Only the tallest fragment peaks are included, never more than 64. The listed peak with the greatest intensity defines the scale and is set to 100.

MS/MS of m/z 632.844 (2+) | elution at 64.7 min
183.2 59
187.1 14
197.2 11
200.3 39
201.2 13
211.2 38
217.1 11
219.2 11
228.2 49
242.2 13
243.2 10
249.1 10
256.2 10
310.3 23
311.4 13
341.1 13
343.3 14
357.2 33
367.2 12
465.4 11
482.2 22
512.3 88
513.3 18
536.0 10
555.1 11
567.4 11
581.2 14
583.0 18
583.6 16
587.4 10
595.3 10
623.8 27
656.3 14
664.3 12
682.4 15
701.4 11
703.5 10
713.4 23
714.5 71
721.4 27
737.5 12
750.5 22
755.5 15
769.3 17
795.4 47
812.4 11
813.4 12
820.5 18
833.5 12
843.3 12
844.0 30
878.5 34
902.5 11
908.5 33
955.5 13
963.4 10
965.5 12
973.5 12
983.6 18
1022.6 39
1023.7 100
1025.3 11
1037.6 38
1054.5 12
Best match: NLEIIVTN(deam)GYK
Confidence: 0.98
Runners-up: n/a
Elemental formula: C57H93N13O19
Bonds covered: 6 of 10
Protein match: Acyl-CoA-binding domain-containing protein 5 (Acbd5, Q5XG73)
Position in protein: 221-231
Marked peaks:
183.2 59 unassigned
187.1 14 unassigned
197.2 11 unassigned
200.3 39 a2
201.2 13 unassigned
211.2 38 b2-NH3
217.1 11 unassigned
219.2 11 unassigned
228.2 49 b2
242.2 13 unassigned
243.2 10 unassigned
249.1 10 unassigned
256.2 10 unassigned
310.3 23 y2
311.4 13 unassigned
341.1 13 unassigned
343.3 14 unassigned
357.2 33 b3
367.2 12 y3
465.4 11 unassigned
482.2 22 y4
512.3 88 unassigned
513.3 18 unassigned
536.0 10 unassigned
555.1 11 unassigned
567.4 11 unassigned
581.2 14 unassigned
583.0 18 unassigned
583.6 16 unassigned
587.4 10 unassigned
595.3 10 unassigned
623.8 27 prec-H2O++
656.3 14 unassigned
664.3 12 unassigned
682.4 15 b6 or y6
701.4 11 unassigned
703.5 10 unassigned
713.4 23 unassigned
714.5 71 unassigned
721.4 27 unassigned
737.5 12 unassigned
750.5 22 unassigned
755.5 15 a7
769.3 17 unassigned
795.4 47 y7
812.4 11 unassigned
813.4 12 unassigned
820.5 18 unassigned
833.5 12 unassigned
843.3 12 unassigned
844.0 30 unassigned
878.5 34 unassigned
902.5 11 unassigned
908.5 33 y8
955.5 13 b9
963.4 10 unassigned
965.5 12 unassigned
973.5 12 unassigned
983.6 18 unassigned
1022.6 39 unassigned
1023.7 100 unassigned
1025.3 11 unassigned
1037.6 38 y9
1054.5 12 unassigned

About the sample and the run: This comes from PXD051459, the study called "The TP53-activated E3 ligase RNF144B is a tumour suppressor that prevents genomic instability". Organism of origin: Mus musculus. Protein cleavage by trypsin. Instrument: Orbitrap Eclipse; fragmentation: HCD. MS2 resolution: low (0.5 m/z tolerance).